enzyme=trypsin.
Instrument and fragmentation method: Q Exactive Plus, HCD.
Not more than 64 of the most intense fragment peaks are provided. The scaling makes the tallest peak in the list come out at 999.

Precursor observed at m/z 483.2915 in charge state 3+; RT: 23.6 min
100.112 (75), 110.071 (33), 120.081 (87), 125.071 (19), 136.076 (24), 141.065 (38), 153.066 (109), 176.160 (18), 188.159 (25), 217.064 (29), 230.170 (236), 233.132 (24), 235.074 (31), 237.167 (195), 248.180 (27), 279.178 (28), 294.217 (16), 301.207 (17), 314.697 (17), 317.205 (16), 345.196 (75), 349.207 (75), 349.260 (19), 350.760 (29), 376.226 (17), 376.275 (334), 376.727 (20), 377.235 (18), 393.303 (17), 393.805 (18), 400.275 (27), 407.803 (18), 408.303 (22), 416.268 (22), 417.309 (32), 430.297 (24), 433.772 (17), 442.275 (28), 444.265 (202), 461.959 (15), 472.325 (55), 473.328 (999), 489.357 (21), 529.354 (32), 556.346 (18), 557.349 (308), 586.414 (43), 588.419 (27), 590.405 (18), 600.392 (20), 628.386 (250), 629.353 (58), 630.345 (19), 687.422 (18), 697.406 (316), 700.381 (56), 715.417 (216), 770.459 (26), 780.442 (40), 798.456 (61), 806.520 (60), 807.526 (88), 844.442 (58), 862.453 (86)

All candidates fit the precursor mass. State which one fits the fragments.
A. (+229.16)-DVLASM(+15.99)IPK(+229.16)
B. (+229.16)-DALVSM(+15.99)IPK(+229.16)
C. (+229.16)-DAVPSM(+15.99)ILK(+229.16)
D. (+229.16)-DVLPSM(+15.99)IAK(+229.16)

A, that is, (+229.16)-DVLASM(+15.99)IPK(+229.16). b and y ions matched to peaks: 10 for A, 8 for B, 3 for C and 4 for D.

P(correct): 0.99
Assigned peaks:
473.328 → y2
376.275 → y1
697.406 → b5-H2O
557.349 → b3
628.386 → b4
230.170 → whole tag
715.417 → b5
444.265 → b2
237.167 → y2²⁺
862.453 → b6
345.196 → b1
798.456 → b6-CH4SO
844.442 → b6-H2O
586.414 → y3
529.354 → a3
235.074 → internal SM(+15.99)
217.064 → internal SM(+15.99)-H2O
416.268 → a2
600.392 → a4
687.422 → a5
317.205 → a1
461.959 → precursor-CH4SO³⁺